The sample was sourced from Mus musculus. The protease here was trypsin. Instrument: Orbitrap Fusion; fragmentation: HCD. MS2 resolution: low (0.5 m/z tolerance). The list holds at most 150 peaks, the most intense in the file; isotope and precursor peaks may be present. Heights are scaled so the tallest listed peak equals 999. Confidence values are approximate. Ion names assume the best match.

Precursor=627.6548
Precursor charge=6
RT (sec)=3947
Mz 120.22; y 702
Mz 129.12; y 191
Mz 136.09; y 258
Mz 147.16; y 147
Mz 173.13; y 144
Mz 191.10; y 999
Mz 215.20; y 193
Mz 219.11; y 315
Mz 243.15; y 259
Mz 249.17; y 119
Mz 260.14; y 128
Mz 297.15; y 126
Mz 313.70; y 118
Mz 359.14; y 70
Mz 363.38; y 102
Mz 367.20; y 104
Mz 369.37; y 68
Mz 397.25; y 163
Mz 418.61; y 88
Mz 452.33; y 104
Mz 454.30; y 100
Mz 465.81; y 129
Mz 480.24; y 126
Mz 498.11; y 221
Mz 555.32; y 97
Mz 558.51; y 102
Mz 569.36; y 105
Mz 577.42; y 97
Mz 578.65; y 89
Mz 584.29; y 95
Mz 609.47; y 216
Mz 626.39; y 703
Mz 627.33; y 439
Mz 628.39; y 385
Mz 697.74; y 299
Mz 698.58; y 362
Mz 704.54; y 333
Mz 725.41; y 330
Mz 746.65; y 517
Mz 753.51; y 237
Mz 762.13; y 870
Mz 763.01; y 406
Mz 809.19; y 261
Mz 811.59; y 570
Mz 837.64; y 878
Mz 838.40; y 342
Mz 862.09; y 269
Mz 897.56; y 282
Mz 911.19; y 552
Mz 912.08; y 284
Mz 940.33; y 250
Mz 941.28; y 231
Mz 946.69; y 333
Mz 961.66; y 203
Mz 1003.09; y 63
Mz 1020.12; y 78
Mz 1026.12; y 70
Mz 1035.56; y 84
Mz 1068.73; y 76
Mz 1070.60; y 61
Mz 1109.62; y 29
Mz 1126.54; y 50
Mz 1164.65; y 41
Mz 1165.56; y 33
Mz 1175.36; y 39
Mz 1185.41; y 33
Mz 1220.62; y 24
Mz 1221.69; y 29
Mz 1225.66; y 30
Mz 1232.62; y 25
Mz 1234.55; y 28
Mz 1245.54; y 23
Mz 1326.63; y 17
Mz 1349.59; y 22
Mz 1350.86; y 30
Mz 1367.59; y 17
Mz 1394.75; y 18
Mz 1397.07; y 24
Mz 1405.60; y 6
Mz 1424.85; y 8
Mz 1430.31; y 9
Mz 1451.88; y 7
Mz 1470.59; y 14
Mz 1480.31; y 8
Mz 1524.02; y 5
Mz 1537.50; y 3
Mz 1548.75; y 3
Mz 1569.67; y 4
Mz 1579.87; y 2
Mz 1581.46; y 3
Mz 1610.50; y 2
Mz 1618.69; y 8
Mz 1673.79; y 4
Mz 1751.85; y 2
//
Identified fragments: 147.16 y1 | 260.14 y2 | 397.25 y3 | 569.36 y5 | 313.70 y6^2 | 725.41 y7 | 363.38 y7^2 | 1164.65 y11 | 704.54 y13^2 | 762.13 y14^2 | 811.59 y15^2 | 862.09 y16^2 | 753.51 y21^3 | 897.56 y24^3 | 219.11 b2 | 946.69 b18^2 | 1020.12 b19^2 | 1070.60 b20^2 | 129.12 y1-18 | 243.15 y2-17 | 191.10 a2 | 120.22 immonium F | 1165.56 y11 13C
Suggested sequence: AFGPGIEGKDVFREATTDFTVDSRPLTQVGGDHIK - 99%
Modifications: none; Mass error: -0.1 ppm; Explained intensity: 41%; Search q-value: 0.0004; Measured neutral mass: 3759.885 Da